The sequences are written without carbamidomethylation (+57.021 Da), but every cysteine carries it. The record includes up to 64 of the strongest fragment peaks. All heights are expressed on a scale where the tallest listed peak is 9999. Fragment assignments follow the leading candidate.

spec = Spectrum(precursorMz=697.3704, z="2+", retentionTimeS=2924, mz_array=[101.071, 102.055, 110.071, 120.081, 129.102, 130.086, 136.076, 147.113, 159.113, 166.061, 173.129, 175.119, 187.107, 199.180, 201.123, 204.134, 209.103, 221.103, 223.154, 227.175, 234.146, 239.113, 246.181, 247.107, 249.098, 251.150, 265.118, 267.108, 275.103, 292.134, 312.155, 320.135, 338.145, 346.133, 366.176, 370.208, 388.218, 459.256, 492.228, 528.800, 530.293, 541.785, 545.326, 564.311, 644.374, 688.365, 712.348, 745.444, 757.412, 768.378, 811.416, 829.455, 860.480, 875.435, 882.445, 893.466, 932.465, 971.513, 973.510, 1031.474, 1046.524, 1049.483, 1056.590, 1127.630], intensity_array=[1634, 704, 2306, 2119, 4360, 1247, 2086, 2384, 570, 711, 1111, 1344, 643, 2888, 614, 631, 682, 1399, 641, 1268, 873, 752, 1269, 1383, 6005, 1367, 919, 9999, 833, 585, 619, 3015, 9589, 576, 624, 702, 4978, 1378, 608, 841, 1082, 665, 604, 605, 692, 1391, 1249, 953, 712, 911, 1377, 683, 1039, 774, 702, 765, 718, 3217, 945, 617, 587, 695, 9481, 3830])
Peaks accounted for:
ion	m/z
y1 +K	147.113
y2 +V	246.181
y5 +AEV	545.326
y7 +SL	745.444
y10 +PVD	1056.590
y10^2	528.800
y11 +A	1127.630
b2 +EH	267.108
b3 +A	338.145
b10	1049.483
y1-H2O	129.102
y1-NH3	130.086
b2-H2O	249.098
b3-H2O	320.135
b10-H2O	1031.474
a1	102.055
a2	239.113
precursor-H2O^2	688.365
int SL-CO	173.129
int SL	201.123
int HA	209.103
int PVD	312.155
imm H	110.071
Proposed peptides:
1. EHAPVDSLAEVVK - 99%
Calculated mass: 1392.7249 Da
Share of listed intensity explained: 57%
Bond coverage: 7 of 12
Residues whose order the peaks leave open: E1-H2, P4-D6, S7-L8, A9-E10

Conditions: This one is from Nasonia vitripennis. Digest: trypsin. These spectra were measured on Q Exactive HF.